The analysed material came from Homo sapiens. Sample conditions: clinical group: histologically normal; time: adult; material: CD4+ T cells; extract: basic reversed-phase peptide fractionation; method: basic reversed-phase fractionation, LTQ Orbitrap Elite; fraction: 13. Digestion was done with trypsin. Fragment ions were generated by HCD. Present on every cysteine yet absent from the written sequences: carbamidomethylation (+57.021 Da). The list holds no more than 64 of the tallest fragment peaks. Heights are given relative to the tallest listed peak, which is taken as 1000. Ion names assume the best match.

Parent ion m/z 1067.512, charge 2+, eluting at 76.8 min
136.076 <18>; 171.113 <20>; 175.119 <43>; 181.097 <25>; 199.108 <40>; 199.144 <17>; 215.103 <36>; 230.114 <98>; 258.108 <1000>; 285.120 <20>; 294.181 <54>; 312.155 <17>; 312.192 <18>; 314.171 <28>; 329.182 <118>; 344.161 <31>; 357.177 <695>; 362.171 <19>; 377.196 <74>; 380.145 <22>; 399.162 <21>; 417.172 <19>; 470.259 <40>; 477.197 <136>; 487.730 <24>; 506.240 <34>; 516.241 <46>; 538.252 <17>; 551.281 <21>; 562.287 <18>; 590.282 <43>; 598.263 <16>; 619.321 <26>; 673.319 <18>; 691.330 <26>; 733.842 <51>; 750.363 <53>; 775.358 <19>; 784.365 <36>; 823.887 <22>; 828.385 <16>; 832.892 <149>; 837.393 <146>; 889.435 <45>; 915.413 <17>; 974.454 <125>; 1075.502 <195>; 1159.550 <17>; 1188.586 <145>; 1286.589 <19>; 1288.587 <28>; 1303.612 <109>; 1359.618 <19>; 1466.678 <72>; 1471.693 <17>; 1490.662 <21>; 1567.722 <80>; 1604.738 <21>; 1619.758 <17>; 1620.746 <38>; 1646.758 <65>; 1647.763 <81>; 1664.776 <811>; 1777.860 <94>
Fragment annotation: 175.119 [y1 +R], 377.196 [y3 +AM], 506.240 [y4 +E], 619.321 [y5 +L], 750.363 [y6 +M], 837.393 [y7 +S], 974.454 [y8 +H], 1075.502 [y9 +T], 538.252 [y9++], 1188.586 [y10 +I], 1303.612 [y11 +D], 1466.678 [y12 +Y], 733.842 [y12++], 1567.722 [y13 +T], 784.365 [y13++], 1664.776 [y14 +P], 832.892 [y14++], 1777.860 [y15 +L], 889.435 [y15++], 258.108 [b2 +[Carbamyl]-DV], 357.177 [b3 +V], 470.259 [b4 +L], 1286.589 [y11-NH3], 775.358 [y13-H2O++], 1646.758 [y14-H2O], 1647.763 [y14-NH3], 823.887 [y14-H2O++], 230.114 [a2], 329.182 [a3], 171.113 [internal-PT-CO], 181.097 [internal-PT-H2O], 199.108 [internal-PT], 199.144 [internal-VV], 294.181 [internal-LPT-H2O], 312.192 [internal-LPT], 314.171 [internal-LEA], 344.161 [internal-PTY-H2O], 362.171 [internal-PTY], 380.145 [internal-TYD], 477.197 [internal-PTYD], 590.282 [internal-PTYDI], 691.330 [internal-PTYDIT], 136.076 [Y immonium]
Hits: {"[Carbamyl]-DVVLPTYDITHSMLEAMR": 0.90}
PTMs: carbamylation on the N-terminus
Elemental formula: C92H148N24O30S2
Share of listed intensity explained: 91%
Bond coverage: 15 of 17
Protein match: Protein O-glucosyltransferase 3 (POGLUT3, Q7Z4H8)
Protein positions: 270-287
Organism: Homo sapiens
Measured neutral mass: 2133.009 Da